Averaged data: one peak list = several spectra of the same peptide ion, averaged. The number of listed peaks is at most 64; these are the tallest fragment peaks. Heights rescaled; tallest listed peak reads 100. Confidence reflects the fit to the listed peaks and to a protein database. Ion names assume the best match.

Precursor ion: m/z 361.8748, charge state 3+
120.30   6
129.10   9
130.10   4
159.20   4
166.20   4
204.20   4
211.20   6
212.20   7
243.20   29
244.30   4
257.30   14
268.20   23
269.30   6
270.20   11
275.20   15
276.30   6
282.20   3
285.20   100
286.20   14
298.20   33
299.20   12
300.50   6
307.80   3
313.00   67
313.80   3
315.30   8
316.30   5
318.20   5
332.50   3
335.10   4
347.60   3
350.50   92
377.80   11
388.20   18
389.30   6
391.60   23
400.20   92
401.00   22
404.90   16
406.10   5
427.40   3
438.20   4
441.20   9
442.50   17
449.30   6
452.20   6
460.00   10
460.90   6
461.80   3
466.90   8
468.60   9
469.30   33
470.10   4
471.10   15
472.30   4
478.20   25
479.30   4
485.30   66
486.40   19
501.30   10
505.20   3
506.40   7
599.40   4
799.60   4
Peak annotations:
y2	204.20
y3	275.20
y4	388.20
y5	485.30
y5++	243.20
y7	799.60
y7++	400.20
y8+++	313.00
b2	285.20
b3	471.10
b4	599.40
b7++	441.20
y1-H2O	129.10
W immonium	159.20
y4 13C	389.30
b3 13C	472.30
y5 13C	486.40
Possible identities:
1. FHWKPLAGK, very strong
PTMs: none | Molecular formula: C54H78N14O10 | Theoretical neutral mass: 1082.6025 Da | Protein: Catalase HPII (katE, P21179) | Residues: 291-299

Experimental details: The analysed material came from Escherichia coli. Peptides were fragmented with CID. Expect fragment mass errors of up to 0.5 m/z.